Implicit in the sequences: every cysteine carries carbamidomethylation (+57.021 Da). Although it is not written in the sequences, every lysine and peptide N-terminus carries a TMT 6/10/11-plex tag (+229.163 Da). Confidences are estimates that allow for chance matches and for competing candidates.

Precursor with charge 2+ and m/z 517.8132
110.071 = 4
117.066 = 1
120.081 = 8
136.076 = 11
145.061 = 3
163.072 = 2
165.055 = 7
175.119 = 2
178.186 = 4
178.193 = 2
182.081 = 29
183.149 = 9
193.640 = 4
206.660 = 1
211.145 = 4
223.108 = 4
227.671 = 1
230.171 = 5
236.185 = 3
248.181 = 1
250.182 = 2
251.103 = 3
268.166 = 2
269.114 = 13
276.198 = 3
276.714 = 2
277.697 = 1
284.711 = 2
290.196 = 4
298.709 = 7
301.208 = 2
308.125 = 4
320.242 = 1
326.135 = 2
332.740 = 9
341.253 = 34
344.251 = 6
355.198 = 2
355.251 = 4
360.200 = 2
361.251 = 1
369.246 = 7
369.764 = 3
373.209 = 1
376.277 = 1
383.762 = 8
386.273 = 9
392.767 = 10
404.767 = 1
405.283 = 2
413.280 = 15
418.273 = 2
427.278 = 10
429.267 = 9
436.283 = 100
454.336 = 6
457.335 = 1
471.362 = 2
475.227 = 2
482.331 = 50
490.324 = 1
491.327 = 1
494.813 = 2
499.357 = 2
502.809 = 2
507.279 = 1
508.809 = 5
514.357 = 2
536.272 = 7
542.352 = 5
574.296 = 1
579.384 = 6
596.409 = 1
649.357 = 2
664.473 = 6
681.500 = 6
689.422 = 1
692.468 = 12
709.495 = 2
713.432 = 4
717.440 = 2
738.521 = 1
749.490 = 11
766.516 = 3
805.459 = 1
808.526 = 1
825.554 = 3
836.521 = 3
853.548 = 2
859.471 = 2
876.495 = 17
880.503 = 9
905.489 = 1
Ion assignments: 182.081 [y1 +Y]; 269.114 [y2 +S]; 326.135 [y3 +G]; 536.272 [y5 +PI]; 649.357 [y6 +L]; 386.273 [b1 +R]; 499.357 [b2 +L]; 596.409 [b3 +P]; 709.495 [b4 +I]; 355.251 [b4^2]; 766.516 [b5 +G]; 383.762 [b5^2]; 853.548 [b6 +S]; 427.278 [b6^2]; 251.103 [y2-H2O]; 308.125 [y3-H2O]; 482.331 [b2-NH3]; 579.384 [b3-NH3]; 692.468 [b4-NH3]; 749.490 [b5-NH3]; 836.521 [b6-NH3]; 418.273 [b6-H2O^2]; 471.362 [a2]; 681.500 [a4]; 738.521 [a5]; 825.554 [a6]; 508.809 [prec-H2O^2]; 268.166 [internal PIG]; 355.198 [internal PIGS]; 136.076 [Y immonium]; 230.171 [intact tag]
Candidate sequences:
1. RLPIGSY 99%
Molecular formula: C45[13C]4H80N11[15N]O12
Theoretical neutral mass: 1033.6123 Da
Cleavages seen: 6 of 6
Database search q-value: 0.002
Source protein: Mimecan (OGN, P20774)
Position in protein: 291-297
Precursor neutral mass: 1033.612 Da
Peptide ends: one end was not made by the enzyme

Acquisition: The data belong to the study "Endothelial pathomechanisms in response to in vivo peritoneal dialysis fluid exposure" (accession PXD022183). Taxon: Homo sapiens. Micro-dissected arteriolar rings lysed in urea/thiourea/CHAPS buffer, FASP tryptic digestion, TMT 10-plex labelling, pooled, high-pH reverse-phase offline fractionation, low-pH nano-LC-MS/MS with data-dependent top-15 HCD on Orbitrap. Digestion was done with trypsin. Note that the data were acquired on Q Exactive with HCD fragmentation.